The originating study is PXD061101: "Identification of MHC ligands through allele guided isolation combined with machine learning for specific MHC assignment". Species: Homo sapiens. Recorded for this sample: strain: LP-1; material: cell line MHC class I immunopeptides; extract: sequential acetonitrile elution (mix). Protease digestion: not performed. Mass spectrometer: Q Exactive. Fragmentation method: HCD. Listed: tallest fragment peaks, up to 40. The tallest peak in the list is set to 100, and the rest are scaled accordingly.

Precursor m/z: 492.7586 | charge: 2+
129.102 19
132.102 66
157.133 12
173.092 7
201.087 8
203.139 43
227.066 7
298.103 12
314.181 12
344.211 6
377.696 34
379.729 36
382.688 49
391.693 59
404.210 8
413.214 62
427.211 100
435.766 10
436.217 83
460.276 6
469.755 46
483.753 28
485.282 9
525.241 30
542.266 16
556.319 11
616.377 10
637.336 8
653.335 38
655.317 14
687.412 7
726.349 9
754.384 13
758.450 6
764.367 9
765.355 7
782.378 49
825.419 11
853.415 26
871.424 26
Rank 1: [Gln->pyro-Glu]-QDAARKEAL
Match confidence: confident, 99%
Elemental formula: C41H69N13O15 | Precursor error: -1.0 ppm | Share of listed intensity explained: 64% | Bond coverage: 7 of 8 | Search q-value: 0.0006 | Source protein: U6 snRNA-associated Sm-like protein LSm2 (LSM2, Q9Y333) | Protein positions: 83-91 | Taxon: Homo sapiens | Residues whose order the peaks leave open: Q1-D2
Assigned peaks: {"132.102": "y1", "203.139": "y2", "460.276": "y4", "616.377": "y5", "687.412": "y6", "344.211": "y6^2+", "758.450": "y7", "379.729": "y7^2+", "227.066": "b2", "298.103": "b3", "525.241": "b5", "653.335": "b6", "782.378": "b7", "391.693": "b7^2+", "853.415": "b8", "427.211": "b8^2+", "764.367": "b7-18", "765.355": "b7-17", "382.688": "b7-18^2+", "754.384": "a7", "825.419": "a8", "483.753": "prec-18^2+", "173.092": "int. EA-28", "201.087": "int. EA", "485.282": "int. ARKE"}